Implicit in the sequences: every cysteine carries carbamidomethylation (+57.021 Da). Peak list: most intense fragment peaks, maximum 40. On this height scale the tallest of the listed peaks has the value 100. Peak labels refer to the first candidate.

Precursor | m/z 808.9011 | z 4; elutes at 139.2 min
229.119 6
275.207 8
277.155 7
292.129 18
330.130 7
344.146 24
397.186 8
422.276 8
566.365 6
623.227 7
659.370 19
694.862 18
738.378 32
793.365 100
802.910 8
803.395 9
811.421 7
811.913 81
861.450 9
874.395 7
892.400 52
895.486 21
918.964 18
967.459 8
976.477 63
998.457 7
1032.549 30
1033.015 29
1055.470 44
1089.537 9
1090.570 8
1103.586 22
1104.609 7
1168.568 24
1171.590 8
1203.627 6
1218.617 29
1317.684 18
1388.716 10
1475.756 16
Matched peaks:
mz,ion
275.207,y2 +KK
422.276,y3 +F
895.486,y8
1032.549,y9 +H
1103.586,y10 +A
1218.617,y11 +D
1317.684,y12 +V
1388.716,y13 +A
694.862,y13++
1475.756,y14 +S
738.378,y14++
811.913,y15++ +F
861.450,y16++ +V
918.964,y17++ +D
976.477,y18++ +D
1033.015,y19++ +L
892.400,b8
1055.470,b9 +Y
1168.568,b10 +L
802.910,y15-H2O++
803.395,y15-NH3++
967.459,y18-H2O++
874.395,b8-H2O
229.119,LD internal
277.155,YL internal
292.129,YQ internal
330.130,DDV internal
344.146,LDD internal
Candidate sequences:
- AVYQESDVYLLDDVFSAVDAHTGSDIFKK (near certain, 99%)
Modifications: none
Molecular formula: C146H218N34O49
Calculated mass: 3231.5612 Da
Precursor error: +4.4 ppm
Intensity explained: 77%
Backbone bonds with an ion: 16 of 28
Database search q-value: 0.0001
Residues the ladder does not order: A1-V8, T22-I26

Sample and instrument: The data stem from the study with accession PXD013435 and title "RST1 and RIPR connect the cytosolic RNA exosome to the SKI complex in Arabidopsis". Sample: Arabidopsis thaliana. Sample conditions: strain: Col-0; material: flower buds. The proteins were cleaved with trypsin. MS instrument: Q Exactive.